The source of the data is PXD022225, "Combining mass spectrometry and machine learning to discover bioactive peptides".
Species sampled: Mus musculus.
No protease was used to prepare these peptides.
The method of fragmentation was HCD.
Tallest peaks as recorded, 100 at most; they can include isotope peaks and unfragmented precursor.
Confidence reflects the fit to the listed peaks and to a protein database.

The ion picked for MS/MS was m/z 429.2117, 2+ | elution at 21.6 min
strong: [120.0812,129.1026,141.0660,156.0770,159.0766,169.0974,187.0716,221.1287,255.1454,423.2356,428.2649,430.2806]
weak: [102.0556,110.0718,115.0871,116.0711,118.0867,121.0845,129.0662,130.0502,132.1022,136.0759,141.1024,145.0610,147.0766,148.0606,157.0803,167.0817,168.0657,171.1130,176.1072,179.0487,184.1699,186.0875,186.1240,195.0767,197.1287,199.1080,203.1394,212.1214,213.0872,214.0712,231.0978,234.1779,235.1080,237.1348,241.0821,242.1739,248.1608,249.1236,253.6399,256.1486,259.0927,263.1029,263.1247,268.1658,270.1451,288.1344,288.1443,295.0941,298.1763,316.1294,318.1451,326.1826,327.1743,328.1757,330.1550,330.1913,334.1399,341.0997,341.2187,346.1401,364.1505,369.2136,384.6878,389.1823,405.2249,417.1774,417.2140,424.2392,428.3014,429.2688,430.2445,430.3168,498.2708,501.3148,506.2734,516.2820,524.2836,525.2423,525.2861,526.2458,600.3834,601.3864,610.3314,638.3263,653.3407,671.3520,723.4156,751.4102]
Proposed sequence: ADFTPAVH
Confidence: very strong, 99%
Close rivals: none in contention
Mods: none
Elemental formula: C39H56N10O12
Theoretical neutral mass: 856.4079 Da
Error: +1.1 ppm
Share of listed intensity explained: 57%
Bond coverage: 6 of 7
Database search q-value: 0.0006
Neutral mass: 856.409 Da
Order taken from the database: A1-D2
Fragment assignments: 156.0770 [y1] | 255.1454 [y2] | 326.1826 [y3] | 423.2356 [y4] | 212.1214 [y4²⁺] | 524.2836 [y5] | 671.3520 [y6] | 187.0716 [b2] | 334.1399 [b3] | 237.1348 [y2-H2O] | 405.2249 [y4-H2O] | 506.2734 [y5-H2O] | 253.6399 [y5-H2O²⁺] | 653.3407 [y6-H2O] | 327.1743 [y6-H2O²⁺] | 384.6878 [y7-H2O²⁺] | 316.1294 [b3-H2O] | 417.1774 [b4-H2O] | 159.0766 [a2] | 141.1024 [int(PA-CO)] | 169.0974 [int(PA)] | 171.1130 [int(AV)] | 199.1080 [int(TP)] | 221.1287 [int(FT-CO)] | 235.1080 [int(DF-CO)] | 249.1236 [int(FT)] | 263.1029 [int(DF)] | 268.1658 [int(PAV)] | 270.1451 [int(TPA)] | 346.1401 [int(DFT-H2O)] | 364.1505 [int(DFT)] | 369.2136 [int(TPAV)] | 417.2140 [int(FTPA)] | 110.0718 [imm(H)] | 120.0812 [imm(F)] | 121.0845 [imm(F) M+1] | 157.0803 [y1 M+1] | 256.1486 [y2 M+1] | 424.2392 [y4 M+1] | 525.2861 [y5 M+1]